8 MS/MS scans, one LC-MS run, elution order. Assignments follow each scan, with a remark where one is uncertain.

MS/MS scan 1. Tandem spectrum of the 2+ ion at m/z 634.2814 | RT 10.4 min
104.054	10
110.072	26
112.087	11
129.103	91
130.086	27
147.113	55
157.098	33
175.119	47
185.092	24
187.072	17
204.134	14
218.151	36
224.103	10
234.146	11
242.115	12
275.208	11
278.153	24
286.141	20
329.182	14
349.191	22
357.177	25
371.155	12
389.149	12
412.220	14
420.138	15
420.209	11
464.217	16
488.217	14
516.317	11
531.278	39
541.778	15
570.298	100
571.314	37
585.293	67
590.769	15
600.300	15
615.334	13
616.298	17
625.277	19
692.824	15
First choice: SPGEAKS(ph)PSEAK
Confidence in the match: very strong
Fragment assignments: 129.103 (y(1)-H2O), 130.086 (y(1)-NH3), 147.113 (y(1)), 157.098 (a(2)), 185.092 (b(2)), 187.072 (int GE), 218.151 (y(2)), 224.103 (b(3)-H2O), 242.115 (b(3)), 329.182 (y(3)-H2O), 371.155 (b(4)), 531.278 (y(5)), 541.778 (y(11)-H3PO4²⁺), 585.293 (precursor-H3PO4²⁺), 590.769 (y(11)²⁺), 600.300 (y(6)-H3PO4), 625.277 (precursor-H2O²⁺)

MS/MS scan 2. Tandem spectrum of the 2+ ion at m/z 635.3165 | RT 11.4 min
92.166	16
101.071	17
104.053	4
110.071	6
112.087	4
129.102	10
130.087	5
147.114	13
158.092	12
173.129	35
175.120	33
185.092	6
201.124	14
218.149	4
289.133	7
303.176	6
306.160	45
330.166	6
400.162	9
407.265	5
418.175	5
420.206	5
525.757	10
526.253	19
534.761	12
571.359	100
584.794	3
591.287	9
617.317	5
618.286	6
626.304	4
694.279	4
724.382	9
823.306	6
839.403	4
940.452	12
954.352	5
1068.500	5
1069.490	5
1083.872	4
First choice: TVQ(deam)TDHNAVQR
Confidence in the match: strong
Fragment assignments: 101.071 (imm Q), 110.071 (imm H), 112.087 (imm R-NH3), 158.092 (y(1)-NH3), 173.129 (a(2)), 175.120 (y(1)), 201.124 (b(2)), 303.176 (y(2)), 330.166 (b(3)), 420.206 (y(7)²⁺), 526.253 (y(9)-H2O²⁺), 584.794 (y(10)²⁺), 626.304 (precursor-H2O²⁺), 724.382 (y(6)), 839.403 (y(7)), 940.452 (y(8)), 1069.490 (y(9))

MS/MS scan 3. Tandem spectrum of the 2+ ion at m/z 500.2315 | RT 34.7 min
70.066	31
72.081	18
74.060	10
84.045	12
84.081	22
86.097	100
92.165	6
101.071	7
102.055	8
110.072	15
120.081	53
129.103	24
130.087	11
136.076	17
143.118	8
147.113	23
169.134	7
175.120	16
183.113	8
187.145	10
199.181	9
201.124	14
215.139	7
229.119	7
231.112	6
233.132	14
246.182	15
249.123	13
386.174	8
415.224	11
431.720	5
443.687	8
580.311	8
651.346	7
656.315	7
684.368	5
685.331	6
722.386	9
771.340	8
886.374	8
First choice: LDDTNHER
Confidence in the match: weak
Fragment assignments: 74.060 (imm T), 84.045 (imm E-H2O), 86.097 (imm L/I), 102.055 (imm E), 110.072 (imm H), 175.120 (y(1)), 201.124 (a(2)), 229.119 (b(2)), 386.174 (y(6)²⁺), 443.687 (y(7)²⁺), 656.315 (y(5)), 771.340 (y(6)), 886.374 (y(7))

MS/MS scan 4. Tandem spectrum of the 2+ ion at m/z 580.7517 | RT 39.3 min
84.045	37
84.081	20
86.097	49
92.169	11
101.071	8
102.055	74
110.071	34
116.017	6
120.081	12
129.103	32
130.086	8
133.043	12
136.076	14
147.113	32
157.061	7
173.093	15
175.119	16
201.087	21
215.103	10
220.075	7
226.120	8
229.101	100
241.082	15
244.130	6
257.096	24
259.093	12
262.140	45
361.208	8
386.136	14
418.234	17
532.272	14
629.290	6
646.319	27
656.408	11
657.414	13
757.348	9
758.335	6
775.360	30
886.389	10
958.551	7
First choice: C(pyrocam)LEENNGVDK
Confidence in the match: weak
Other possibilities: C(pyrocam)IEENNGVDK (very weak)
I/L variants: identical fragment masses.
Fragment assignments under the best match: 84.045 (imm E-H2O), 84.081 (imm K-NH3), 86.097 (imm L/I), 102.055 (imm E), 116.017 (a(1)), 129.103 (y(1)-H2O), 130.086 (y(1)-NH3), 147.113 (y(1)), 215.103 (int VD), 229.101 (a(2)), 241.082 (int EE-H2O), 244.130 (y(2)-H2O), 257.096 (b(2)), 259.093 (int EE), 262.140 (y(2)), 361.208 (y(3)), 386.136 (b(3)), 418.234 (y(4)), 532.272 (y(5)), 629.290 (y(6)-NH3), 646.319 (y(6)), 757.348 (y(7)-H2O), 758.335 (y(7)-NH3), 775.360 (y(7)), 886.389 (y(8)-H2O)

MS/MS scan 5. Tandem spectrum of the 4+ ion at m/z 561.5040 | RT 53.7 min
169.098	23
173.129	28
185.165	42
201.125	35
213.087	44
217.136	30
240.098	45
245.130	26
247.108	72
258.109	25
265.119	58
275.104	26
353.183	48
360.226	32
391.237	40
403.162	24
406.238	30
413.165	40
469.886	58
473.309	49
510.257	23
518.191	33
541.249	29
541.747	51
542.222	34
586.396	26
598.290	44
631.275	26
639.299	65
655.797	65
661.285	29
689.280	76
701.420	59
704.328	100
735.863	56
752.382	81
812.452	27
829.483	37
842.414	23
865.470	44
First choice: FPAEDEFPDLSSHNNH(cam)MAK
Confidence in the match: very weak
Other possibilities: FPAEDEFPDLSSH(cam)NNHMAK (very weak)
Localization is not certain.
Fragment assignments under the best match: 201.125 (y(2)-NH3), 217.136 (a(2)), 245.130 (b(2)), 413.165 (int PAED), 469.886 (y(12)³⁺), 541.747 (y(9)²⁺), 542.222 (b(5)-H2O), 598.290 (y(10)²⁺), 655.797 (y(11)²⁺), 661.285 (a(6)), 689.280 (b(6)), 704.328 (y(12)²⁺)

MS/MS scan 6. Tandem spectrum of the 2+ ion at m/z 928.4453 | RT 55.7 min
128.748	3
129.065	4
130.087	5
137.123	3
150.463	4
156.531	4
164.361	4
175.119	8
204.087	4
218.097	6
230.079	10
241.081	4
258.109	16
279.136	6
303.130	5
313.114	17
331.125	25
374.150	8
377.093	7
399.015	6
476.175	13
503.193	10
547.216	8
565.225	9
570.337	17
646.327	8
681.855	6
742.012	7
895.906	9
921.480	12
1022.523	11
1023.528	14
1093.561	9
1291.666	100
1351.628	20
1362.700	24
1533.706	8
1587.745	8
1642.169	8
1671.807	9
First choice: N(deam)NTYAPTATSYTPNLAR
Confidence in the match: weak
Other possibilities: NN(deam)TYAPTATSYTPNLAR (very weak)
Localization is not certain.
Fragment assignments under the best match: 175.119 (y(1)), 230.079 (b(2)), 303.130 (a(3)), 313.114 (b(3)-H2O), 331.125 (b(3)), 476.175 (b(4)-H2O), 547.216 (b(5)-H2O), 565.225 (b(5)), 570.337 (y(5)), 681.855 (y(13)²⁺), 921.480 (y(8)), 1022.523 (y(9)), 1023.528 (y(9)+i), 1093.561 (y(10)), 1291.666 (y(12)), 1362.700 (y(13))

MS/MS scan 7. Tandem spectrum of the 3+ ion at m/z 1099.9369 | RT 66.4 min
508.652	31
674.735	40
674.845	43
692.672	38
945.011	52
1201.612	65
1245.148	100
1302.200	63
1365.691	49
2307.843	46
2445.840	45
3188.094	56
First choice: ILAAQAQLSAQGGAQ(deam)PSVEAPAPPRPTATQLTR
Confidence in the match: very weak
Other possibilities: ILAAQAQLSAQ(deam)GGAQPSVEAPAPPRPTATQLTR (very weak)
Localization is not certain.
Fragment assignments under the best match: 945.011 (y(18)²⁺), 1201.612 (y(24)²⁺), 1245.148 (y(25)²⁺), 1365.691 (y(27)²⁺)

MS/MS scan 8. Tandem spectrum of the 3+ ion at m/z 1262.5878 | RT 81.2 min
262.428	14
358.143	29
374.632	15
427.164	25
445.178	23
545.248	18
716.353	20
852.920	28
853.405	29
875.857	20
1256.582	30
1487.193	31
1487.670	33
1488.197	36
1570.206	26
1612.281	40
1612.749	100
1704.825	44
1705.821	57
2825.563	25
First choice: EVM(ox)SVSYASTN(deam)LEWLHGC(cam)PPPYHTFEEPTYVK
Confidence in the match: very weak
Other possibilities: EVM(ox)SVSYASTNLEWLHGC(cam)PPPYHTFEEPTYVK picked at isotope +1 (very weak)
A deamidated peptide is hard to tell from a heavier isotope of the unmodified one.
Fragment assignments under the best match: 358.143 (b(3)-H2O), 445.178 (b(4)-H2O), 852.920 (y(14)²⁺), 1256.582 (precursor-H2O³⁺), 1487.670 (y(25)²⁺), 1612.749 (y(27)²⁺), 1704.825 (y(14)), 1705.821 (y(29)²⁺)

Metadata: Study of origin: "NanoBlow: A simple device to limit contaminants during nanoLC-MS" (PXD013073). In terms of species, the sample is from Mus musculus. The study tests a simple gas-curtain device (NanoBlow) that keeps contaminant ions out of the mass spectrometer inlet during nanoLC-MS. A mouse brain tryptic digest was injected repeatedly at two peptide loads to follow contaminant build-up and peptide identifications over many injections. Recorded for this sample: material: brain tryptic digest; dose: 100 ng peptide injected. The proteins had been digested by trypsin. Fragment spectra were generated by HCD and measured on Q Exactive.